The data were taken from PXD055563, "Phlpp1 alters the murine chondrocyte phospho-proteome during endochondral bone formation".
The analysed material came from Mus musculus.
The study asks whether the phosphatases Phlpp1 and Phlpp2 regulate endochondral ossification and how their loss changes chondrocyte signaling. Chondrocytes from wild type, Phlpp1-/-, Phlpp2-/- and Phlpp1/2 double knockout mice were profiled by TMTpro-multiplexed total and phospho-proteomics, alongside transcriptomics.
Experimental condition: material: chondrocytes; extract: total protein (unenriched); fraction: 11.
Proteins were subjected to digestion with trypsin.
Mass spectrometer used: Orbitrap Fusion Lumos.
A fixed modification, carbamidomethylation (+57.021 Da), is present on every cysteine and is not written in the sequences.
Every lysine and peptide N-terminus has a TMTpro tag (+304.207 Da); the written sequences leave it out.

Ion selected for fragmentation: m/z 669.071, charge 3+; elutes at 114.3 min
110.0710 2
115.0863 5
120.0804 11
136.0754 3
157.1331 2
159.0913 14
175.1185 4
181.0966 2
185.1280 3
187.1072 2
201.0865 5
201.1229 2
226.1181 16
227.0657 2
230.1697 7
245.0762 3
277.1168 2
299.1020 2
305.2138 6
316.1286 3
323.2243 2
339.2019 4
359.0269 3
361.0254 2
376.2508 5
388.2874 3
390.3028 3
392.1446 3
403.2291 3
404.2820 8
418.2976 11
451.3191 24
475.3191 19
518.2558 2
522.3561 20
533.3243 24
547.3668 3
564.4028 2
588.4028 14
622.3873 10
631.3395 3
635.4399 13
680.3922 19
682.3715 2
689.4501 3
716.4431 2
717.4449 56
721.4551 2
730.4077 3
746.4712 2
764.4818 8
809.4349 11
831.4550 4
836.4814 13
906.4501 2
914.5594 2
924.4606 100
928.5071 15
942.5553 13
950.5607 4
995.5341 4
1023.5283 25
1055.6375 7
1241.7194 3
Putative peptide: VALEPQLWELAK, probability 0.99
Modifications: only the fixed ones; Formula: C82[13C]14H155N17[15N]4O24; Protein's organism: Mus musculus; Precursor neutral mass: 2004.191 Da; Order taken from the database: P5-Q6
Peaks accounted for: 159.0913 [immonium W], 305.2138 [cleaved tag], 339.2019 [internal PQL], 404.2820 [b1], 451.3191 [y1], 475.3191 [b2], 522.3561 [y2], 588.4028 [b3], 635.4399 [y3], 689.4501 [a4], 717.4449 [b4], 746.4712 [y4-H2O], 764.4818 [y4], 914.5594 [a6], 942.5553 [b6], 950.5607 [y5], 1055.6375 [b7], 1241.7194 [b8]
Further peaks fit a co-eluting peptide: AVFVDLEPTVIDEVR/3 at m/z 669.38, with 175.1185 [y1], 403.2291 [y3], 518.2558 [y4], 622.3873 [b3], 631.3395 [y5], 721.4551 [b4], 730.4077 [y6], 831.4550 [y7], 836.4814 [b5], 928.5071 [y8]